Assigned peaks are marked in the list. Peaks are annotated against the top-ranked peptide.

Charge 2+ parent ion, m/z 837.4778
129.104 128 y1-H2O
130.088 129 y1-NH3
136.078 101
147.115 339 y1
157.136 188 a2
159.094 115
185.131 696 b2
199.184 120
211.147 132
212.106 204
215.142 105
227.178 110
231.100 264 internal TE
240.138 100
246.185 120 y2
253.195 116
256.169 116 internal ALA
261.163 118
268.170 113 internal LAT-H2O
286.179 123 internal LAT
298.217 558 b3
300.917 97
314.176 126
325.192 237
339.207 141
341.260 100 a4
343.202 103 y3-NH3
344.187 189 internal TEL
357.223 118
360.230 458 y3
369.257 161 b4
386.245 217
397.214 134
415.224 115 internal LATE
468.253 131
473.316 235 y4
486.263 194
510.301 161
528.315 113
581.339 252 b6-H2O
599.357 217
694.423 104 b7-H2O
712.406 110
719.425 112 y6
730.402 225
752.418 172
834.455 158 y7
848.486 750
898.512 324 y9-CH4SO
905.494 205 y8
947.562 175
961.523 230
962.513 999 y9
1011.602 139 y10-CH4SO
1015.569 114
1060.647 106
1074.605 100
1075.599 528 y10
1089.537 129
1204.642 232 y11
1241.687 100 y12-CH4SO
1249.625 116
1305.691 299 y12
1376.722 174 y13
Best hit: LALATELGADM[Oxidation]VINVK
Confidence: secure
Error: +20.4 ppm
Share of listed intensity explained: 59%
Bonds covered: 13 of 15
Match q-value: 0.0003
Order not shown by the fragments: L1-A2, M11-V12

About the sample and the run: Recorded for this sample: material: bacterial cells; medium: meat simulation medium; time: exponential growth phase. The protease here was trypsin. The mass spectrometer used was Q Exactive HF-X, with HCD as the fragmentation method.